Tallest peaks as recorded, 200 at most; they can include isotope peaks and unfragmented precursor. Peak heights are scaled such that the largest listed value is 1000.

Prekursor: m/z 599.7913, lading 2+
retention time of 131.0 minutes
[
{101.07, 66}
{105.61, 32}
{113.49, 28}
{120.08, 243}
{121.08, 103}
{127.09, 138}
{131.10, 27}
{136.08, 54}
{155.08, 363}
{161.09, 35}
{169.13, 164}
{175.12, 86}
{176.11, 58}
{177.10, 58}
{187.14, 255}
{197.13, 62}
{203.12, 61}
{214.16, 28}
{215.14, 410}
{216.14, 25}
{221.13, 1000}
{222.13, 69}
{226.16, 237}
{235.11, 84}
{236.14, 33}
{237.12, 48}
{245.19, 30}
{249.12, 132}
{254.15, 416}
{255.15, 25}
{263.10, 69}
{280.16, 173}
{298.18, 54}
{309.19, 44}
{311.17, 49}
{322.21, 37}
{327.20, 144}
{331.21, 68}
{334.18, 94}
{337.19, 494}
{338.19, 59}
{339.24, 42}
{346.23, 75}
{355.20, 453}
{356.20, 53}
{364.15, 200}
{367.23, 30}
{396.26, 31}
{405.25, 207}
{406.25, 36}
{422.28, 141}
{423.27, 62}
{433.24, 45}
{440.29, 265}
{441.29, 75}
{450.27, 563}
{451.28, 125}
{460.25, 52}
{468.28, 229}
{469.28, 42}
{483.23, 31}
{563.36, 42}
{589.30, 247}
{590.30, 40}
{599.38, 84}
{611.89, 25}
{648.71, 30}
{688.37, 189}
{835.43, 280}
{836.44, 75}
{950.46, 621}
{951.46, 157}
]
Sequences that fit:
  TFDFVEEGVR, 0.99
Chemical formula: C54H79N13O18
Calculated mass: 1197.5666 Da
Cleavages seen: 7 of 9
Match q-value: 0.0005
Organism: Physcomitrium patens
Neutral mass: 1197.568 Da
Cleavage: one end was not made by the enzyme
Assignments: y1 at 175.12; y3 at 331.21; y4 at 460.25; y5 at 589.30; y6 at 688.37; y7 at 835.43; y8 at 950.46; b2 at 249.12; b3 at 364.15; a2 at 221.13; Imm-F at 120.08; a2 isotope at 222.13; y5 isotope at 590.30; y7 isotope at 836.44; y8 isotope at 951.46

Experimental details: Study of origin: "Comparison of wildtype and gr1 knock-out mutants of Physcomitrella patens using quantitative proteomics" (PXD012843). Sample source (organism): Physcomitrium patens. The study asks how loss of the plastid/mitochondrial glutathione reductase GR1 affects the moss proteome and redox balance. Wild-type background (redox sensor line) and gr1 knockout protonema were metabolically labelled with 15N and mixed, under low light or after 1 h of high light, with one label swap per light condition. Sample details: material: protonema; treatment: high light; time: 1 h; mixed genotypes: wild type background (plastid roGFP2 sensor line) and gr1 knockout. The enzyme used for digestion was trypsin. The instrument was Q Exactive, and the fragmentation method was HCD.